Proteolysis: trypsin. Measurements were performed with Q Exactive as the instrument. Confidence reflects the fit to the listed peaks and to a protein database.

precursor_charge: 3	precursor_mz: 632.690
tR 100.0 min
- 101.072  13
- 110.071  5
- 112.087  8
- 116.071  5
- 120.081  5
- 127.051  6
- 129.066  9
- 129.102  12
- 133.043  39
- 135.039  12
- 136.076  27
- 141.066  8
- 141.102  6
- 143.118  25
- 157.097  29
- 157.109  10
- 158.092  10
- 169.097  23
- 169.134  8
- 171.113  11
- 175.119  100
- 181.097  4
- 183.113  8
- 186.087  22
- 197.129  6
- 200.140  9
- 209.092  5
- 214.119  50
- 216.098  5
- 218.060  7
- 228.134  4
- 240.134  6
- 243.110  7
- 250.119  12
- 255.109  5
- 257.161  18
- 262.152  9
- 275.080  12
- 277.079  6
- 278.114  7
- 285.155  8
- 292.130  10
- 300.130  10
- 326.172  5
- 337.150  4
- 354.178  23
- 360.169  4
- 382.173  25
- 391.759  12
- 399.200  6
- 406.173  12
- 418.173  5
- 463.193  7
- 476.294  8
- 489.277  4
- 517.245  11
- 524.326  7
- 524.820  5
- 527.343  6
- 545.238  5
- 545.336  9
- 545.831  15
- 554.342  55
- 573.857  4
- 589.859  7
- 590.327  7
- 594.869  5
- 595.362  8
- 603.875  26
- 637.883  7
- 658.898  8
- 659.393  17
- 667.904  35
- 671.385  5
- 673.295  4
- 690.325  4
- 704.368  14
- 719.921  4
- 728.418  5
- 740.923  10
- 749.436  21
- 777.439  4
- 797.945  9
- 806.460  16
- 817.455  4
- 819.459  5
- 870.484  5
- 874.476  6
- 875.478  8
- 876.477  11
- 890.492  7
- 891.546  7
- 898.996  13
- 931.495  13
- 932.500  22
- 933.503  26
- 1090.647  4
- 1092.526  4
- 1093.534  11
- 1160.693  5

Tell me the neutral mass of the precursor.
The value is 1895.048 Da, the product of (m/z − 1.00728) and 3.

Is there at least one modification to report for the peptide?
Nope.

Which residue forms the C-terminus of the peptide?
R = arginine.

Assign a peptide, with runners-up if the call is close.
* VGGANYQVPVEVRPVRR, 99%

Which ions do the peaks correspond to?
101.072: Q immonium, 112.087: R-NH3 immonium, 129.066: internal GA, 129.102: a(2), 136.076: Y immonium, 157.097: b(2), 157.109: y(1)-H2O, 158.092: y(1)-NH3, 169.134: internal VP-CO, 175.119: y(1), 186.087: internal AN, 197.129: internal VP, 200.140: internal QV-CO, 214.119: b(3), 228.134: internal QV, 243.110: internal GAN, 250.119: internal NY-CO, 257.161: a(4), 278.114: internal NY, 285.155: b(4), 292.130: internal YQ, 300.130: internal GGAN, 326.172: internal PVE, 382.173: b(5)-NH3, 391.759: y(6)++, 399.200: b(5), 406.173: internal NYQ, 527.343: y(4), 545.238: b(6)-NH3, 545.336: y(9)-H2O++, 545.831: y(9)-NH3++, 554.342: y(9)++, 594.869: y(10)-H2O++, 595.362: y(10)-NH3++, 603.875: y(10)++, 658.898: y(11)-H2O++, 659.393: y(11)-NH3++, 667.904: y(11)++, 673.295: b(7)-NH3, 690.325: b(7), 740.923: y(12)-NH3++, 749.436: y(12)++, 797.945: y(13)-NH3++, 806.460: y(13)++, 870.484: y(15)++, 890.492: y(16)-NH3++, 898.996: y(16)++, 1090.647: y(9)-NH3
Further peaks fit a co-eluting peptide: GLC[Carbamidomethyl]GGLNTNISR, charge 2, m/z 631.32; its peaks: 171.113: b(2), 262.152: y(2), 489.277: y(4), 590.327: y(5), 704.368: y(6), 817.455: y(7), 874.476: y(8), 931.495: y(9)